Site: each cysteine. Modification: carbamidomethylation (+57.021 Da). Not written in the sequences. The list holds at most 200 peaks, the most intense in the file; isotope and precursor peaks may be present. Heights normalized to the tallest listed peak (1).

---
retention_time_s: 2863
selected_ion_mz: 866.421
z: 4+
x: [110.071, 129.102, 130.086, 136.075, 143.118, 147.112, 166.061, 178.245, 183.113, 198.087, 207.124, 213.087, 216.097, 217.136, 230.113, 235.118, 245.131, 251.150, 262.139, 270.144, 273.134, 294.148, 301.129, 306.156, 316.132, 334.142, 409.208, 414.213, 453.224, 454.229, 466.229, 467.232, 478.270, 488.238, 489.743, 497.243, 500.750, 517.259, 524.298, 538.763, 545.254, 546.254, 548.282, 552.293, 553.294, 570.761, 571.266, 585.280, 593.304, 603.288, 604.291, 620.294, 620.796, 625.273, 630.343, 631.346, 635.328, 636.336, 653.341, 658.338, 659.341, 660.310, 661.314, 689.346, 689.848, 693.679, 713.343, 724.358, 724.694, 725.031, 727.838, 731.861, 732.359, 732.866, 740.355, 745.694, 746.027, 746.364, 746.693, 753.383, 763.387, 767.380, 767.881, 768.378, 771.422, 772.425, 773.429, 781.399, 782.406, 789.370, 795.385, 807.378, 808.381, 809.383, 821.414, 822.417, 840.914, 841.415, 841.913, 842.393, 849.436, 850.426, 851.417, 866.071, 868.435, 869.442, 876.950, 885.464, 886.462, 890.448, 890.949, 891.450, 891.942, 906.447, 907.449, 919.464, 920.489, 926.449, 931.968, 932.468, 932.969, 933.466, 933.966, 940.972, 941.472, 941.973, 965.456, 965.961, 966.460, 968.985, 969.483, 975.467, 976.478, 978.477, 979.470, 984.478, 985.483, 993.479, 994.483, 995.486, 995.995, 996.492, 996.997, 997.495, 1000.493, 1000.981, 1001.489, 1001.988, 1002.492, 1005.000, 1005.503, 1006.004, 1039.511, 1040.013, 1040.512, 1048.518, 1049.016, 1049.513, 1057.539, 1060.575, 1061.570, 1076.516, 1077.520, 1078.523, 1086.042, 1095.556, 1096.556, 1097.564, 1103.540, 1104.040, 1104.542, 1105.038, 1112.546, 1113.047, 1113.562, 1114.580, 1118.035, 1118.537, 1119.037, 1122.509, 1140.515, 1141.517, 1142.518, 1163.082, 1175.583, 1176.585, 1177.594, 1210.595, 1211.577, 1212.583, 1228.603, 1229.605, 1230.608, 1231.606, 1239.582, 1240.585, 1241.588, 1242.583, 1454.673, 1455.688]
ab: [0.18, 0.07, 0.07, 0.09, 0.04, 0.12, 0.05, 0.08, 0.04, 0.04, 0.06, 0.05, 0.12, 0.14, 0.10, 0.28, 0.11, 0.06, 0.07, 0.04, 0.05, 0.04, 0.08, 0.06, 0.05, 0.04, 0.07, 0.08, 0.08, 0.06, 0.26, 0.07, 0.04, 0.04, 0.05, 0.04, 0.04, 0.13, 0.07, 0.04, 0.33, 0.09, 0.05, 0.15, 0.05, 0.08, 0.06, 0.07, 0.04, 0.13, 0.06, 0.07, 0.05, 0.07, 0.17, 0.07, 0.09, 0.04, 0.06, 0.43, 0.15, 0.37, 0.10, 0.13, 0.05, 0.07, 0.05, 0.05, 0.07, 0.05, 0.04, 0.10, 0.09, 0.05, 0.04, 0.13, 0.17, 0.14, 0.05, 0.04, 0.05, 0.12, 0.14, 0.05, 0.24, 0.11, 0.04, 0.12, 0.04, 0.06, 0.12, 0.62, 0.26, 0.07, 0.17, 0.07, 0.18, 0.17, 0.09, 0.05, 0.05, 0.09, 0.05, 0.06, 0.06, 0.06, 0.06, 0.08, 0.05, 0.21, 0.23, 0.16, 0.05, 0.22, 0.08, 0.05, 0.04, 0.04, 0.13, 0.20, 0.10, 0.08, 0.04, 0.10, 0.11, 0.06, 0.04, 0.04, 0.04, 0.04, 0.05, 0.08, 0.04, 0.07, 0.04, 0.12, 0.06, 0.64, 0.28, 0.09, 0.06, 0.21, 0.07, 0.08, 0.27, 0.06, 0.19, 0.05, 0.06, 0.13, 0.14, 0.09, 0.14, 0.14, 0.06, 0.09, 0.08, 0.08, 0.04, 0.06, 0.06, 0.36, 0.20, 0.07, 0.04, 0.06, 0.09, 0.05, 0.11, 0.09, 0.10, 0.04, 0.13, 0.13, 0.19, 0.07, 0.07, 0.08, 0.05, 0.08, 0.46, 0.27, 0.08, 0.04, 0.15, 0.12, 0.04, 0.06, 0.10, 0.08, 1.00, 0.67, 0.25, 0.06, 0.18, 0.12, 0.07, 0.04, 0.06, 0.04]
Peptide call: MLYHLINDIDPHAFVTQSQVM(ox)SVFGHGFDK, high, 99%
PTMs: oxidation on M21; Chemical formula: C157H232N40O45S2; Calculated monoisotopic mass: 3461.6537 Da; Matched intensity: 86%; Cleavages seen: 26 of 29; Observed mass: 3461.655 Da; Stretches of unproven order: M1-L2, Y3-H4, I9-D10
Assignments: 147.112 is y1 | 262.139 is y2 | 409.208 is y3 | 466.229 is y4 | 603.288 is y5 | 660.310 is y6 | 807.378 is y7 | 906.447 is y8 | 993.479 is y9 | 497.243 is y9 2+ | 1140.515 is y10 | 570.761 is y10 2+ | 1239.582 is y11 | 620.294 is y11 2+ | 1454.673 is y13 | 727.838 is y13 2+ | 842.393 is y15 2+ | 965.456 is y17 2+ | 1000.981 is y18 2+ | 713.343 is y19 3+ | 1118.035 is y20 2+ | 745.694 is y20 3+ | 245.131 is b2 | 545.254 is b4 | 273.134 is b4 2+ | 658.338 is b5 | 771.422 is b6 | 885.464 is b7 | 1000.493 is b8 | 500.750 is b8 2+ | 1228.603 is b10 | 731.861 is b12 2+ | 488.238 is b12 3+ | 767.380 is b13 2+ | 840.914 is b14 2+ | 890.448 is b15 2+ | 940.972 is b16 2+ | 1005.000 is b17 2+ | 1048.518 is b18 2+ | 1112.546 is b19 2+ | 129.102 is y1-H2O | 130.086 is y1-NH3 | 585.280 is y5-H2O | 789.370 is y7-H2O | 975.467 is y9-H2O | 1076.516 is y10-CH4SO | 1122.509 is y10-H2O | 538.763 is y10-CH4SO 2+ | 1175.583 is y11-CH4SO | 933.466 is y17-CH4SO 2+ | 968.985 is y18-CH4SO 2+ | 1086.042 is y20-CH4SO 2+ | 868.435 is b7-NH3 | 1095.556 is b9-H2O | 1096.556 is b9-NH3 | 548.282 is b9-H2O 2+ | 1210.595 is b10-H2O | 1211.577 is b10-NH3 | 931.968 is b16-H2O 2+ | 996.492 is b17-NH3 2+ | 1039.511 is b18-H2O 2+ | 1103.540 is b19-H2O 2+ | 217.136 is a2 | 517.259 is a4 | 630.343 is a5 | 850.426 is p-CH4SO 4+ | 198.087 is int. QS-H2O | 207.124 is int. PH-CO | 213.087 is int. DP | 216.097 is int. QS | 230.113 is int. TQ | 235.118 is int. PH | 251.150 is int. HL | 301.129 is int. YH | 306.156 is int. PHA | 316.132 is int. VM(ox)S-H2O | 334.142 is int. VM(ox)S | 414.213 is int. LYH | 453.224 is int. PHAF | 552.293 is int. PHAFV | 653.341 is int. PHAFVT | 110.071 is Imm-H | 136.075 is Imm-Y | 467.232 is y4 isotope | 546.254 is b4 isotope | 553.294 is int. PHAFV isotope | 571.266 is y10 2+ isotope | 604.291 is y5 isotope | 620.796 is y11 2+ isotope | 631.346 is a5 isotope | 659.341 is b5 isotope | 661.314 is y6 isotope | 732.359 is b12 2+ isotope | 732.866 is b12 2+ 2nd isotope | 746.027 is y20 3+ isotope | 746.364 is y20 3+ 2nd isotope | 746.693 is y20 3+ 3rd isotope | 767.881 is b13 2+ isotope | 768.378 is b13 2+ 2nd isotope | 772.425 is b6 isotope | 773.429 is b6 2nd isotope | 808.381 is y7 isotope | 809.383 is y7 2nd isotope | 841.415 is b14 2+ isotope | 841.913 is b14 2+ 2nd isotope | 869.442 is b7-NH3 isotope | 886.462 is b7 isotope | 890.949 is b15 2+ isotope | 891.450 is b15 2+ 2nd isotope | 907.449 is y8 isotope | 932.468 is b16-H2O 2+ isotope | 932.969 is b16-H2O 2+ 2nd isotope | 933.966 is y17-CH4SO 2+ isotope | 941.472 is b16 2+ isotope | 941.973 is b16 2+ 2nd isotope | 965.961 is y17 2+ isotope | 966.460 is y17 2+ 2nd isotope | 969.483 is y18-CH4SO 2+ isotope | 976.478 is y9-H2O isotope | 994.483 is y9 isotope | 995.486 is y9 2nd isotope | 996.997 is b17-NH3 2+ isotope | 997.495 is b17-NH3 2+ 2nd isotope | 1001.489 is b8 isotope | 1002.492 is b8 2nd isotope | 1005.503 is b17 2+ isotope | 1006.004 is b17 2+ 2nd isotope | 1040.013 is b18-H2O 2+ isotope | 1040.512 is b18-H2O 2+ 2nd isotope | 1049.016 is b18 2+ isotope | 1049.513 is b18 2+ 2nd isotope | 1077.520 is y10-CH4SO isotope | 1078.523 is y10-CH4SO 2nd isotope | 1097.564 is b9-NH3 isotope | 1104.040 is b19-H2O 2+ isotope | 1104.542 is b19-H2O 2+ 2nd isotope | 1105.038 is b19-H2O 2+ 3rd isotope | 1113.047 is b19 2+ isotope | 1118.537 is y20 2+ isotope | 1119.037 is y20 2+ 2nd isotope | 1141.517 is y10 isotope | 1142.518 is y10 2nd isotope | 1176.585 is y11-CH4SO isotope | 1177.594 is y11-CH4SO 2nd isotope | 1212.583 is b10-NH3 isotope | 1229.605 is b10 isotope | 1230.608 is b10 2nd isotope | 1231.606 is b10 3rd isotope | 1240.585 is y11 isotope | 1241.588 is y11 2nd isotope | 1242.583 is y11 3rd isotope | 1455.688 is y13 isotope

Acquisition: Source species: Prevotella intermedia ATCC 25611 = DSM 20706. The sample: strain: ATCC 25611. Proteins were subjected to digestion with trypsin. The spectra were recorded on Orbitrap Fusion Lumos.